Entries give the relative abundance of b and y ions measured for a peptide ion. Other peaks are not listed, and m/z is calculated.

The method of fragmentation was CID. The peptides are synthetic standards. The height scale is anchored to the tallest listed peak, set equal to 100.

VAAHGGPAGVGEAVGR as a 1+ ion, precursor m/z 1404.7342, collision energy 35
* 402.246;10 y4+
* 436.230;3 b5+
* 493.252;10 b6+
* 531.289;5 y5+
* 588.310;10 y6+
* 590.305;3 b7+
* 661.342;20 b8+
* 687.378;8 y7+
* 718.363;35 b9+
* 744.400;23 y8+
* 815.437;8 y9+
* 817.432;84 b10+
* 874.453;23 b11+
* 912.490;34 y10+
* 969.511;38 y11+
* 1003.496;93 b12+
* 1026.533;57 y12+
* 1074.533;80 b13+
* 1163.592;39 y13+
* 1173.601;100 b14+
* 1230.623;73 b15+
* 1234.629;38 y14+
* 1305.666;9 y15+

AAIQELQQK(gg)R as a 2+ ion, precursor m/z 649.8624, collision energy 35
* 256.166;5 b3+
* 384.224;7 b4+
* 417.257;41 y2+
* 513.267;100 b5+
* 522.283;25 y7++
* 545.315;61 y3+
* 562.807;7 b9++
* 578.825;85 y8++
* 614.344;14 y9++
* 626.351;34 b6+
* 673.374;74 y4+
* 754.409;14 b7+
* 786.458;57 y5+
* 882.468;12 b8+
* 915.501;61 y6+
* 1043.559;22 y7+
* 1124.606;20 b9+
* 1156.643;2 y8+

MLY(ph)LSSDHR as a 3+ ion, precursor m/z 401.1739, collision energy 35
* 156.593;8 y2++
* 175.119;33 y1+
* 214.106;1 y3++
* 245.132;12 b2+
* 257.622;6 y4++
* 312.178;15 y2+
* 357.680;11 y6++
* 427.205;5 y3+
* 479.195;98 y7++
* 488.161;7 b3+
* 514.237;9 y4+
* 535.737;100 y8++
* 601.246;22 b4+
* 688.278;3 b5+
* 714.353;3 y6+
* 890.337;1 b7+

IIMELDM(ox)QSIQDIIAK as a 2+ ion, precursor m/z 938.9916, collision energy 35
* 331.234;48 y3+
* 358.216;4 b3+
* 444.318;23 y4+
* 487.258;26 b4+
* 508.293;1 y9++
* 559.345;45 y5+
* 581.810;5 y10++
* 600.343;18 b5+
* 639.324;5 y11++
* 687.404;61 y6+
* 695.866;13 y12++
* 715.370;20 b6+
* 760.387;28 y13++
* 800.488;37 y7+
* 825.907;88 y14++
* 862.405;21 b7+
* 882.450;7 y15++
* 887.520;100 y8+
* 990.463;37 b8+
* 1015.578;30 y9+
* 1077.495;26 b9+
* 1162.614;43 y10+
* 1190.580;26 b10+
* 1277.641;83 y11+
* 1318.638;24 b11+
* 1390.725;39 y12+
* 1433.665;22 b12+
* 1519.767;21 y13+
* 1546.749;69 b13+
* 1650.808;6 y14+
* 1659.833;50 b14+
* 1730.870;11 b15+